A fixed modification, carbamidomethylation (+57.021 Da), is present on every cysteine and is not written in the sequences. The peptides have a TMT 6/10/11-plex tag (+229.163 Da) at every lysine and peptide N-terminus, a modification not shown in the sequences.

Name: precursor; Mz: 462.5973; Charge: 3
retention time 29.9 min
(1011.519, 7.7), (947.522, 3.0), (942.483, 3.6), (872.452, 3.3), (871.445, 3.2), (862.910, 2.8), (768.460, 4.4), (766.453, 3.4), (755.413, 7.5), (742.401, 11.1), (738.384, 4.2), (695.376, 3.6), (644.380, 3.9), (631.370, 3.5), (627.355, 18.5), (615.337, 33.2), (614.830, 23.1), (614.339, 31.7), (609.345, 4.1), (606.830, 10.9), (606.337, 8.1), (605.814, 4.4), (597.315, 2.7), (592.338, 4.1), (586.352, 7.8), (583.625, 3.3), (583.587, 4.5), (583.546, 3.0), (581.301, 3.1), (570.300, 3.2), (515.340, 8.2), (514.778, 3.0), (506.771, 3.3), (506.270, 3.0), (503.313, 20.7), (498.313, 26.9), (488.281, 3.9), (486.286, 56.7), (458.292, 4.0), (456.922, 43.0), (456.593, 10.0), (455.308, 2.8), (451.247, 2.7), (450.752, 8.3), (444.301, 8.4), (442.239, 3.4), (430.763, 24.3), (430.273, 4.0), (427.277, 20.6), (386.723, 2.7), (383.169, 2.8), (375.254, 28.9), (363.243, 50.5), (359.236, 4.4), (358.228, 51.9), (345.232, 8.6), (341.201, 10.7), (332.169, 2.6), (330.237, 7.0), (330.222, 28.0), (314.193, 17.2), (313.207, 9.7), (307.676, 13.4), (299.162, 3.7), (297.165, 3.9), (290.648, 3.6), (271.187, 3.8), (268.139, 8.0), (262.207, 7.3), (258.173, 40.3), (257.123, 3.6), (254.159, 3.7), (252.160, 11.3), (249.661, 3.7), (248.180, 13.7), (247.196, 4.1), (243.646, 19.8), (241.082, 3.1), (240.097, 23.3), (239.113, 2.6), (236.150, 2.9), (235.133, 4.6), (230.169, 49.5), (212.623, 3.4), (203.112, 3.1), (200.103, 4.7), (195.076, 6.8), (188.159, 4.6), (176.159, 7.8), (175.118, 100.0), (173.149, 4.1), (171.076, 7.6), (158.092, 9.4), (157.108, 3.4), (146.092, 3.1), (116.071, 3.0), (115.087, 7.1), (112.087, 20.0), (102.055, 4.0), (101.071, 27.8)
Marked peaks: y_1 175.118, b_2 486.286, b_1 358.228, intact tag 230.169, p-NH3+++ 456.922, y_4++ 258.173, b_3 614.339, imm Q 101.071, y_4-NH3 498.313, y_3-NH3 427.277, imm R-NH3 112.087, y_5-NH3 627.355, y_2-NH3 314.193, b_4 742.401, p-H2O+++ 456.593, y_2-H2O 313.207, y_1-NH3 158.092, y_3 444.301, y_7++ 450.752, y_4 515.340, b_8++ 606.337, a_3 586.352, y_8-NH3 1011.519, y_6-NH3 755.413, a_1 330.237, imm E 102.055, a_2 458.292, y_5 644.380, y_4-NH3++ 249.661, b_6 942.483, int QQ 257.123, y_1-H2O 157.108, y_7-NH3++ 442.239, b_5 M+1 872.452, y_8-NH3++ M+1 506.771, b_5 871.445, y_8-NH3++ 506.270, y_8++ 514.778, b_3-NH3 597.315, y_6++ 386.723
Potential peptides:
  QQQQEALRR (0.99)
Modified residues: only the fixed ones | Theoretical neutral mass: 1384.7738 Da | Precursor mass error: -2.7 ppm | Matched intensity: 57% | Backbone bonds with an ion: 7 of 8 | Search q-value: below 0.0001 | Source protein: GRB10-interacting GYF protein 2 (Gigyf2, Q6Y7W8) | Residues: 901-909 | Organism: Mus musculus | Neutral mass: 1384.770 Da | Residues whose order the peaks leave open: L7-R8

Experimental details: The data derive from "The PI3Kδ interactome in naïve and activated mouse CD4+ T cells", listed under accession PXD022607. The origin of the sample is Mus musculus. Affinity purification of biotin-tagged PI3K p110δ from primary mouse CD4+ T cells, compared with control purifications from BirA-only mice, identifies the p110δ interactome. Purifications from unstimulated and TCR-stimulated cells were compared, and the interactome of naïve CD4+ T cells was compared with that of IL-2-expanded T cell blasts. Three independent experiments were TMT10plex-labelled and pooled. The sample: material: CD4+ T cell blasts; extract: streptavidin affinity purification; mixed: p110δ-AviTag vs control pull-down, unstimulated vs TCR-stimulated. The digesting enzyme was trypsin. Fragmentation by HCD; spectra measured on Q Exactive Plus.